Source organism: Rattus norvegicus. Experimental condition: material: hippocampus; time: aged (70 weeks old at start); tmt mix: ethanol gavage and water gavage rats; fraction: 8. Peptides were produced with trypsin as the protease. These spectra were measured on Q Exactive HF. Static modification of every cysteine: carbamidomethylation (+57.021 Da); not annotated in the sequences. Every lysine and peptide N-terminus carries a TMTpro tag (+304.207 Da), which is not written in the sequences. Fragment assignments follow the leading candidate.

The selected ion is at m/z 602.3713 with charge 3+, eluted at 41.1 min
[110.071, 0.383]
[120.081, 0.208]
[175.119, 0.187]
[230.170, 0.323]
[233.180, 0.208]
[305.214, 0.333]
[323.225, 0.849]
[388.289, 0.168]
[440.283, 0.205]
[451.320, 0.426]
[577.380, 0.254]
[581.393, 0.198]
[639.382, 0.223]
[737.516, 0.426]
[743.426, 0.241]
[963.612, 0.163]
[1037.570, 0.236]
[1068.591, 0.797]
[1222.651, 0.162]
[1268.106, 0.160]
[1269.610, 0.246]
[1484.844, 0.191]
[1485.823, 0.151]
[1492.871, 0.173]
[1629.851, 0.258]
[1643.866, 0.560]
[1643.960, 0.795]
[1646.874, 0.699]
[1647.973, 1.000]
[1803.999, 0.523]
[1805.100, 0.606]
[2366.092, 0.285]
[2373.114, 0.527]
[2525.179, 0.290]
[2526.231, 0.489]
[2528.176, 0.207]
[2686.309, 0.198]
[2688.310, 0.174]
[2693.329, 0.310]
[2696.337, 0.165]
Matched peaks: y1 +K = 451.320, y3 +YE = 743.426, y6 +PEV = 1068.591, b1 +K = 737.516, b3 +PE = 963.612, p = 1805.100, whole tag = 305.214
Leading candidate: KPEVYEK, probable
Modifications: only the fixed ones | Elemental formula: C65[13C]21H140N12[15N]6O22 | Mass error: +0.2 ppm | Intensity explained: 21% | Observed mass: 1804.092 Da | Order not shown by the fragments: P2-E3, Y5-E6